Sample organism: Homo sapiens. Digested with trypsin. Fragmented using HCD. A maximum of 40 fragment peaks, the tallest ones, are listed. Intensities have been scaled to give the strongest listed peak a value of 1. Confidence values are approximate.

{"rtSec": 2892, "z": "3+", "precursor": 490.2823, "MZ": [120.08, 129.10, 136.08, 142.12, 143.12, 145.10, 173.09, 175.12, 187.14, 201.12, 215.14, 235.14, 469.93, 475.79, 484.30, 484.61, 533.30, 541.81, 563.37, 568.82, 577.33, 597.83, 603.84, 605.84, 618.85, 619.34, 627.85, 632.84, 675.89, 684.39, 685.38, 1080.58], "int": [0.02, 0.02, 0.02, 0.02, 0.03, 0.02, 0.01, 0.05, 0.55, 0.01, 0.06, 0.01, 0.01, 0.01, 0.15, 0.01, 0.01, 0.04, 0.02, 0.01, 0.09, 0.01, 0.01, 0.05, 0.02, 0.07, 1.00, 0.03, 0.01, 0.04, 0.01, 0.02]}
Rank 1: TITADTFRKLFR (0.99)
PTMs: none
Elemental formula: C67H109N19O18
Calculated monoisotopic mass: 1467.8198 Da
Intensity explained: 89%
Cleavages seen: 7 of 11
From protein: Erythropoietin (EPO, P01588)
Protein's organism: Homo sapiens
Precursor neutral mass: 1467.825 Da
Assignments: 175.12 y1, 563.37 y4, 484.30 y7(2+), 541.81 y8(2+), 577.33 y9(2+), 627.85 y10(2+), 684.39 y11(2+), 215.14 b2, 475.79 y7-NH3(2+), 533.30 y8-NH3(2+), 568.82 y9-NH3(2+), 618.85 y10-H2O(2+), 619.34 y10-NH3(2+), 675.89 y11-NH3(2+), 187.14 a2, 145.10 internal TA-CO, 173.09 internal TA, 120.08 immonium F